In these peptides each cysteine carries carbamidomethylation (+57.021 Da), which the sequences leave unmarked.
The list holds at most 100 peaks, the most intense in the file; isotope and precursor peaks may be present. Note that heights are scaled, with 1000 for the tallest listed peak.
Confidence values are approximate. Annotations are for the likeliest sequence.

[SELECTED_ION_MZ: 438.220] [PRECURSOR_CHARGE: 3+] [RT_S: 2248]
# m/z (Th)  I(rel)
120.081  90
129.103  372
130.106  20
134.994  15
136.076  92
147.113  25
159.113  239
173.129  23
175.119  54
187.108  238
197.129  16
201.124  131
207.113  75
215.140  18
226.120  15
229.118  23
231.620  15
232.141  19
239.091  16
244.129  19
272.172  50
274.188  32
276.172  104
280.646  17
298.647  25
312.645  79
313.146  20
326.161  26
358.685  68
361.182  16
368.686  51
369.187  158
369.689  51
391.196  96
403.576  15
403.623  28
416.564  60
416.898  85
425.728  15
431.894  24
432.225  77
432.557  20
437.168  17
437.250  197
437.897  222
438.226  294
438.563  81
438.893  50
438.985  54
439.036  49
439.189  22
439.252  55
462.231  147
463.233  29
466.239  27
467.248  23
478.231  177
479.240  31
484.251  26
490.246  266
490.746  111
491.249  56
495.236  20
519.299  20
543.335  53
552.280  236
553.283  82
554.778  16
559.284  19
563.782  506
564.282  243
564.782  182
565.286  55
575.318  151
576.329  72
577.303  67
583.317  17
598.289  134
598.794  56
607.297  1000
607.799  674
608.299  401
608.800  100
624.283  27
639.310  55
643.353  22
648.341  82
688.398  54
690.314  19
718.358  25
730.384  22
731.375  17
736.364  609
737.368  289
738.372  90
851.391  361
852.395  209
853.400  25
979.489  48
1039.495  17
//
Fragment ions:
- y1 +R, 175.119
- y2 +V, 274.188
- y4 +DY, 552.280
- y5 +S, 639.310
- y6 +P, 736.364
- y6++, 368.686
- y7 +D, 851.391
- y8 +K, 979.489
- y8++, 490.246
- y9++ +F, 563.782
- y10++ +S, 607.297
- b2 +VS, 187.108
- b5 +FKD, 577.303
- y6-H2O, 718.358
- y9-H2O++, 554.778
- y10-H2O++, 598.289
- b5-H2O, 559.284
- a2, 159.113
- precursor-H2O+++, 432.225
- precursor+++, 438.226
- int KD, 244.129
- int FK, 276.172
- int FKD, 391.196
- int SFKD, 478.231
- imm F, 120.081
- imm Y, 136.076
- precursor-H2O+++ M+1, 432.557
- precursor+++ M+1, 438.563
- y8++ M+1, 490.746
- y8++ M+2, 491.249
- y4 M+1, 553.283
- y9++ M+1, 564.282
- y9++ M+2, 564.782
- y9++ M+3, 565.286
- y10-H2O++ M+1, 598.794
- y10++ M+1, 607.799
- y10++ M+2, 608.299
- y10++ M+3, 608.800
- y6 M+1, 737.368
- y6 M+2, 738.372
- y7 M+1, 852.395
- y7 M+2, 853.400
Best candidate: VSFKDPSDYVR
Estimated probability: 0.90
Other candidates: -
Mods: none
Molecular formula: C59H89N15O19
Calculated monoisotopic mass: 1311.6459 Da
Cleavages seen: 9 of 10
Taxon: Homo sapiens
Stretches of unproven order: D8-Y9

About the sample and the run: Origin (species): Homo sapiens. The fragments were produced by HCD.